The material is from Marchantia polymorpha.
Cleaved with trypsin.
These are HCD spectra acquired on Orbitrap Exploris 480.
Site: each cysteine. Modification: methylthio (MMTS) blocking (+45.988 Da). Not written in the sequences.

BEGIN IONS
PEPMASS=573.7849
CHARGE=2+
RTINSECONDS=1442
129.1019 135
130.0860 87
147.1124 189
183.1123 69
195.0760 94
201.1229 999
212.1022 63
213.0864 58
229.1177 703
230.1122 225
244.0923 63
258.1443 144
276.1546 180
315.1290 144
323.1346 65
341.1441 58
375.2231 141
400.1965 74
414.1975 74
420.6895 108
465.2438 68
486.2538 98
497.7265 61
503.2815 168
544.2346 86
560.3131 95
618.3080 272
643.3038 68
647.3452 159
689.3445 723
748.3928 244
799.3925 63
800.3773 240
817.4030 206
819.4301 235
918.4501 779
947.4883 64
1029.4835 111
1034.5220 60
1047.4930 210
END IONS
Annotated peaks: 147.1124: y1 +K, 276.1546: y2 +E, 375.2231: y3 +V, 503.2815: y4 +Q, 618.3080: y5 +D, 689.3445: y6 +A, 817.4030: y7 +Q, 918.4501: y8 +T, 1047.4930: y9 +E, 229.1177: b2 +VE, 129.1019: y1-H2O, 130.0860: y1-NH3, 258.1443: y2-H2O, 486.2538: y4-NH3, 799.3925: y7-H2O, 800.3773: y7-NH3, 400.1965: y7-H2O^2+, 1029.4835: y9-H2O, 201.1229: a2, 212.1022: internal-TQ-H2O, 230.1122: internal-TQ, 244.0923: internal-DQ, 315.1290: internal-QAD, 414.1975: internal-ADQV
Sequence: VETQADQVEK 99%
PTMs: none
Calculated mass: 1145.5564 Da
Intensity explained: 79%
Backbone bonds with an ion: 9 of 9
Measured neutral mass: 1145.555 Da
Order taken from the database: none